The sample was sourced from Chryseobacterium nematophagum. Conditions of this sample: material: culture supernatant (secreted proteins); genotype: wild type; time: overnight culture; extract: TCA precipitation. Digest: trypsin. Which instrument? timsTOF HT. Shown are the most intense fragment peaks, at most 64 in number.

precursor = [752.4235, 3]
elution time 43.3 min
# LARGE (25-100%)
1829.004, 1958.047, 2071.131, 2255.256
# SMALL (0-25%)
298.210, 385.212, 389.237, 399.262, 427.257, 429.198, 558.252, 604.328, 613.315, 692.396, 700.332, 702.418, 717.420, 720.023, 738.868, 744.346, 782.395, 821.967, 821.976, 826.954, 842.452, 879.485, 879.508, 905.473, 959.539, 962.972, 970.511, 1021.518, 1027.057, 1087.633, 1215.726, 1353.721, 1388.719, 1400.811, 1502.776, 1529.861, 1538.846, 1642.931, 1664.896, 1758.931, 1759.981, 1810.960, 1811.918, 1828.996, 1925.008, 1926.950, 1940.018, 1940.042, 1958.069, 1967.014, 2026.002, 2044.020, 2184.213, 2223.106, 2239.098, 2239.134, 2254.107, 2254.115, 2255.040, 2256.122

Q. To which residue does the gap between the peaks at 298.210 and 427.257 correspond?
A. The separation is 129.047, consistent with glutamate (E) at residue mass 129.043.

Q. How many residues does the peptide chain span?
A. 20 residues in total.

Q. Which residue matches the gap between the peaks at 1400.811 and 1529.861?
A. The distance between the peaks is 129.050, which fits the residue mass of glutamate (E), 129.043.

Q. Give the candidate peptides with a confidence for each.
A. ALIEADIEGQKKEIISQLEK
P(correct): 99%

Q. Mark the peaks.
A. 298.210 b3, 389.237 y3, 399.262 a4, 427.257 b4, 429.198 IEAD internal, 604.328 y5, 613.315 b6, 692.396 y12-NH3(2+), 717.420 y6, 821.976 y14(2+), 879.485 y15(2+), 959.539 y8, 970.511 y17-H2O(2+), 1027.057 y18-H2O(2+), 1087.633 y9, 1215.726 y10, 1400.811 y12, 1529.861 y13, 1538.846 b14, 1642.931 y14, 1810.960 y16-H2O, 1829.004 y16, 1940.042 y17-H2O, 1958.047 y17, 2071.131 y18, 2184.213 y19, 2255.256 precursor

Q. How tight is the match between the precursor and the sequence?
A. Computed m/z 752.4213, giving +2.9 ppm error.

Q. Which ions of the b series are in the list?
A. b3, b4, b6 and b14.